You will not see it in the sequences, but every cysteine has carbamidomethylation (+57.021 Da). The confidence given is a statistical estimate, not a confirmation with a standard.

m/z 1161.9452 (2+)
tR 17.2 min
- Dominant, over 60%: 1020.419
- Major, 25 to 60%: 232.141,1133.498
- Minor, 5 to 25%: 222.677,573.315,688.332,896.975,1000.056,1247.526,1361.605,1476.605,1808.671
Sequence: GDNNNGCDDNNIGCDDNNIGR - probable, 90%
Chemical formula: C84H131N33O41S2
Calculated mass: 2321.8622 Da
Precursor mass error: +5.9 ppm
Matched intensity: 87%
Bond coverage: 9 of 20
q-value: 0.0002
Order taken from the database: G1-N5, G6-D8, G13-D15, N17-I19, G20-R21
Explained peaks:
y2: 232.141
y5: 573.315
y6: 688.332
y9: 1020.419
y10: 1133.498
y11: 1247.526
y12: 1361.605
y13: 1476.605
y16: 1808.671

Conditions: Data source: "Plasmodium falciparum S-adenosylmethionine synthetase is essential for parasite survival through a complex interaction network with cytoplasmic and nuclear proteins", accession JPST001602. Conditions of this sample: organism: Plasmodium falciparum; strain: NF54; extract: streptavidin pull-down of biotinylated proteins; method: nanoLC-MS/MS Orbitrap Exploris 480 DDA positive mode. The enzyme used for digestion was trypsin. Which fragmentation method? HCD.